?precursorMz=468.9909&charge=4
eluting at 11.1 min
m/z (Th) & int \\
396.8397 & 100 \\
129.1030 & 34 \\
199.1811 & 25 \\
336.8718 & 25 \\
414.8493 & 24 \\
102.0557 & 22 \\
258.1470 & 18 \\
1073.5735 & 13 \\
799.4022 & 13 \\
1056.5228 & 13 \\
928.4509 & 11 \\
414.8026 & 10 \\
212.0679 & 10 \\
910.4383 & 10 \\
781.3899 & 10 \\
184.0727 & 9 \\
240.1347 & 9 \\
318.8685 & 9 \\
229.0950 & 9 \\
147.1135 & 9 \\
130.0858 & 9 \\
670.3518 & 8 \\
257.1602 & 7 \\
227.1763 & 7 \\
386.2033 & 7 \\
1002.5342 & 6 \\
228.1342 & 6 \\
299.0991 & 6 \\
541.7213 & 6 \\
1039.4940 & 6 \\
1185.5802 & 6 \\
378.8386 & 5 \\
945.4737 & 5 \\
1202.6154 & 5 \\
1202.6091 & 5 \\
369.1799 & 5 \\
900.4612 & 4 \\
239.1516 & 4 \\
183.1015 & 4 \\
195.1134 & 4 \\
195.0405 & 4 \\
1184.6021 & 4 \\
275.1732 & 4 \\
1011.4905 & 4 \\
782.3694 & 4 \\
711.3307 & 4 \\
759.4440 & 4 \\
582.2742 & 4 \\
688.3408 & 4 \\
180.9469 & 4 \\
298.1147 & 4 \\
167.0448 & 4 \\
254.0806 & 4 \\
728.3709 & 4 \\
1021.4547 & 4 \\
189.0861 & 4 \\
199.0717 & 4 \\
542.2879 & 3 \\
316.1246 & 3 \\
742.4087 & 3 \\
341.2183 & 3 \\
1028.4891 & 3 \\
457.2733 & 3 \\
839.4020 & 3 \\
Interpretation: IINNSEEANERAKEQK
Estimated probability: 0.99
Modifications: none
Precursor mass error: +0.4 ppm
Explained intensity: 34%
Protein: DNA repair ATPase (cgR_1776, A0AB72VBL6)
Residues: 147-162
Precursor neutral mass: 1871.934 Da
Labelled peaks: 147.1135 -> y1; 275.1732 -> y2; 759.4440 -> y6; 1002.5342 -> y8; 1073.5735 -> y9; 1202.6154 -> y10; 227.1763 -> b2; 341.2183 -> b3; 542.2879 -> b5; 129.1030 -> y1-H2O; 130.0858 -> y1-NH3; 257.1602 -> y2-H2O; 258.1470 -> y2-NH3; 386.2033 -> y3-H2O; 1184.6021 -> y10-H2O; 1185.5802 -> y10-NH3; 782.3694 -> b7-H2O; 199.1811 -> a2; 298.1147 -> internal-NNS-H2O; 316.1246 -> internal-NNS; 102.0557 -> E immonium

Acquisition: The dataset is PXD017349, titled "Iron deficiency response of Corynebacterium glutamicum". The sample originates from Corynebacterium glutamicum ATCC 13032. Experimental condition: strain: ATCC 13032; genotype: wild type; material: cells; medium: glucose minimal medium; time: late exponential phase; treatment: regular iron; dose: 36 µM iron. For digestion, trypsin was used. Mass spectrometer: TripleTOF 6600.